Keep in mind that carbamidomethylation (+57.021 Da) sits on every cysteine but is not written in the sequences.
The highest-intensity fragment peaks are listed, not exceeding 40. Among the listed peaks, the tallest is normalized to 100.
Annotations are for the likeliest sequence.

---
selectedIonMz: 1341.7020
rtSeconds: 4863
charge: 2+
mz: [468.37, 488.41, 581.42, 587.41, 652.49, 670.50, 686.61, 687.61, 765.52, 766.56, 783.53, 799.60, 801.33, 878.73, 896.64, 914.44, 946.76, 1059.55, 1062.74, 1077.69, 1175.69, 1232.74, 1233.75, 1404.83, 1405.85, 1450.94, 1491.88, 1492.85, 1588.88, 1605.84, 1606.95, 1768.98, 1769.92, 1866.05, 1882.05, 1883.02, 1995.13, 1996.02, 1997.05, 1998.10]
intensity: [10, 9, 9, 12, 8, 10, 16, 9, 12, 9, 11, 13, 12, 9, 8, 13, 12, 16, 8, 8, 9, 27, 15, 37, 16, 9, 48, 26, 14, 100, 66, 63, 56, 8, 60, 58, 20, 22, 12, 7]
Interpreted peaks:
  488.41 y4
  587.41 y5
  670.50 b7-H2O
  686.61 y6
  687.61 y6+i
  783.53 b8-H2O
  799.60 y7
  801.33 b8
  896.64 b9-H2O
  914.44 b9
  946.76 y8
  1059.55 b10-H2O
  1077.69 b10
  1175.69 y10
  1232.74 y11
  1233.75 y11+i
  1404.83 y13
  1405.85 y13+i
  1450.94 b14
  1491.88 y14
  1492.85 y14+i
  1588.88 y15-NH3
  1605.84 y15
  1606.95 y15+i
  1768.98 y16
  1769.92 y16+i
  1866.05 b18-H2O
  1882.05 y17
  1883.02 y17+i
  1995.13 y18
  1996.02 y18+i
  1997.05 b19
  1998.10 b19+i
Candidate: TTSLDGLILYNSGDGNDFIVVELVK, almost certain, 99%
Mods: none
Calculated mass: 2681.3800 Da
Matched intensity: 93%
Bonds covered: 13 of 24
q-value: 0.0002

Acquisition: Organisms in this study: Mus musculus and Rattus norvegicus. Experimental condition: material: brain membrane fraction; treatment: affinity purification with anti-NRX1-3; method: Orbitrap Elite, CID top10. Digestion: trypsin. Peptides were fragmented with CID. Fragment masses are of low resolution, good to about 0.5 m/z.